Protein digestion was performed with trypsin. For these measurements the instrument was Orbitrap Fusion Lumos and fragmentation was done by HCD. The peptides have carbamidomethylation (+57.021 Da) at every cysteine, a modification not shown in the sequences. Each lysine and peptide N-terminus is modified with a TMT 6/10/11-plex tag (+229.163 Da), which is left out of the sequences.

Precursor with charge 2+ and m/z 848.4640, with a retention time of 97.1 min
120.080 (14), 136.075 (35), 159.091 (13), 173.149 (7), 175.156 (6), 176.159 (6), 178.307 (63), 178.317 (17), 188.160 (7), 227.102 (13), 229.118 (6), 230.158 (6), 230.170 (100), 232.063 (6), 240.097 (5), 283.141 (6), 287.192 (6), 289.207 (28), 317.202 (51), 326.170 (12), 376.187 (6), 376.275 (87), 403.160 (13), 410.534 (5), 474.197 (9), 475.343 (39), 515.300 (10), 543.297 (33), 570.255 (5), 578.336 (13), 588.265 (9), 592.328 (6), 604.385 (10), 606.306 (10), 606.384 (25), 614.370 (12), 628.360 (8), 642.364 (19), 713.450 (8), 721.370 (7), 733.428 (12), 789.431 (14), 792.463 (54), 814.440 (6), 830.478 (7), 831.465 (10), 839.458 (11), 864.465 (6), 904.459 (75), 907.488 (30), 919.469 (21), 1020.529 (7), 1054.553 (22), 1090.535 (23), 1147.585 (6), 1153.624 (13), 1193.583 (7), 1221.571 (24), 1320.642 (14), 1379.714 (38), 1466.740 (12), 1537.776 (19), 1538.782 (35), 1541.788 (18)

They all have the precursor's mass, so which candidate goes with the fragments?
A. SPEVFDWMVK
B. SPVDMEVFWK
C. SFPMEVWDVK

A = SPEVFDWMVK. b and y ion matches: 16 for A, 5 for B and 6 for C.

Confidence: confident
What each peak is: y1 +K at 376.275, y2 +V at 475.343, y3 +M at 606.384, y4 +W at 792.463, y5 +D at 907.488, y6 +F at 1054.553, y7 +V at 1153.624, y9 +PE at 1379.714, b1 +S at 317.202, b3 +PE at 543.297, b4 +V at 642.364, b5 +F at 789.431, b6 +D at 904.459, b7 +W at 1090.535, b8 +M at 1221.571, b9 +V at 1320.642, a1 at 289.207, a3 at 515.300, a4 at 614.370, a8 at 1193.583, p-H2O²⁺ at 839.458, PE internal at 227.102, EV internal at 229.118, PEV internal at 326.170, EVF internal at 376.187, PEVFD internal at 588.265, imm(F) at 120.080, imm(W) at 159.091, cleaved tag at 230.170